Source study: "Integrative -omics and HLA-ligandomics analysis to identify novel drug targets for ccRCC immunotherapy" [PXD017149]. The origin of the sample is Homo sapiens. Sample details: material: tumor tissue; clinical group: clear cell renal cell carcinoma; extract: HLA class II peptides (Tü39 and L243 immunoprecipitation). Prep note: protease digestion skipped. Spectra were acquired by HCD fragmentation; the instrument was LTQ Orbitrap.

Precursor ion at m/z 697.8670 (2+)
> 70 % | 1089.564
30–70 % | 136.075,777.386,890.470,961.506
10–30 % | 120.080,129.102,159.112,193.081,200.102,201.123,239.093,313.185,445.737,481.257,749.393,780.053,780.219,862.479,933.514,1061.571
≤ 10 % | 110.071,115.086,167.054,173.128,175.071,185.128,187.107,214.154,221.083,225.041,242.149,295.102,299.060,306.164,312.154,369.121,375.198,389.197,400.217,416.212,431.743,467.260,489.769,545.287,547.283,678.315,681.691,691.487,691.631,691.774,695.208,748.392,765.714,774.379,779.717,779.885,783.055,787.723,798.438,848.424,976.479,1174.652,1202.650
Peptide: YGTREAVIAQISS
Confidence: 99%
Modified residues: none; Formula: C60H99N17O21; Monoisotopic mass: 1393.7201 Da; Matched intensity: 68%; Bond coverage: 6 of 12; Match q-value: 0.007; Species: Homo sapiens; Order not shown by the fragments: Y1-A6
Identified fragments: 193.081 y2, 306.164 y3, 678.315 b6, 777.386 b7, 389.197 b7++, 890.470 b8, 445.737 b8++, 961.506 b9, 481.257 b9++, 1089.564 b10, 545.287 b10++, 1202.650 b11, 175.071 y2-H2O, 416.212 y4-H2O, 749.393 a7, 862.479 a8, 933.514 a9, 1061.571 a10, 1174.652 a11, 173.128 IS-CO internal, 185.128 IA internal, 200.102 AQ internal, 201.123 IS internal, 214.154 QI-CO internal, 242.149 QI internal, 313.185 IAQ internal, 400.217 AQIS internal, 136.075 immonium Y